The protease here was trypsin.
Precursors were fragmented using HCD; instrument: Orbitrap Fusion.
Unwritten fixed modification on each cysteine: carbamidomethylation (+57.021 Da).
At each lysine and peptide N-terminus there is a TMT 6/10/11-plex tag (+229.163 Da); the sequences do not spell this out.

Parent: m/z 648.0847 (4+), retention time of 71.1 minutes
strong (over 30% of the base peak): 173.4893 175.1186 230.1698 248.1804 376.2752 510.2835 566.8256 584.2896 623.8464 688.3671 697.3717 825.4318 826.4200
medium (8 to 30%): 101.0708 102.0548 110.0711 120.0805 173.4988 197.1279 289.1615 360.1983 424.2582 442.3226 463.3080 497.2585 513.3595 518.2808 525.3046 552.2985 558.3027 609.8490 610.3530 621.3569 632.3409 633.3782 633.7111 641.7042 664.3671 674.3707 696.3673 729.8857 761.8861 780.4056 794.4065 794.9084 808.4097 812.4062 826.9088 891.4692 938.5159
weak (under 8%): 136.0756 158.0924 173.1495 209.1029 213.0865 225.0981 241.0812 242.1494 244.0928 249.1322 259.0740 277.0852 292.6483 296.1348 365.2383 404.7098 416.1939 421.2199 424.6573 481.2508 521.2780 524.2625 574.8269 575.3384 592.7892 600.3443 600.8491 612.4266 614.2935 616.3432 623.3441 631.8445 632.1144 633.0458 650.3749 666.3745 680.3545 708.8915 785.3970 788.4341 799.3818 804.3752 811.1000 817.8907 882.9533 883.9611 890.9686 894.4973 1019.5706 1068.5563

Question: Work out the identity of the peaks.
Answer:
mz,ion
175.1186,y1+ +R
289.1615,y2+ +N
360.1983,y3+ +A
497.2585,y4+ +H
249.1322,y4++
584.2896,y5+ +S
292.6483,y5++
697.3717,y6+ +L
825.4318,y7+ +Q
938.5159,y8+ +I
524.2625,y13+++
424.2582,b3++ +KME
510.2835,b5++ +GD
566.8256,b6++ +L
623.8464,b7++ +N
688.3671,b8++ +E
761.8861,b9++ +M[Oxidation]
882.9533,b11++ +EI
158.0924,y1-NH3+
808.4097,y7-NH3+
404.7098,y7-NH3++
817.8907,b10-NH3++
209.1029,int. HA
225.0981,int. SH
242.1494,int. IQ
244.0928,int. NE
259.0740,int. EM[Oxidation]-H2O
277.0852,int. EM[Oxidation]
296.1348,int. SHA
101.0708,imm Q
102.0548,imm E
110.0711,imm H
230.1698,tag ion

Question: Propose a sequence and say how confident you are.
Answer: KMEGDLNEM[Oxidation]EIQLSHANR
Reliability: high

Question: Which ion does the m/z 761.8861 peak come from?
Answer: m/z 761.8861 = b9++; the first 9 residues (KMEGDLNEM), charge 2+.

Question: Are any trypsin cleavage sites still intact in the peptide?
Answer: The sequence shows 1: after K1.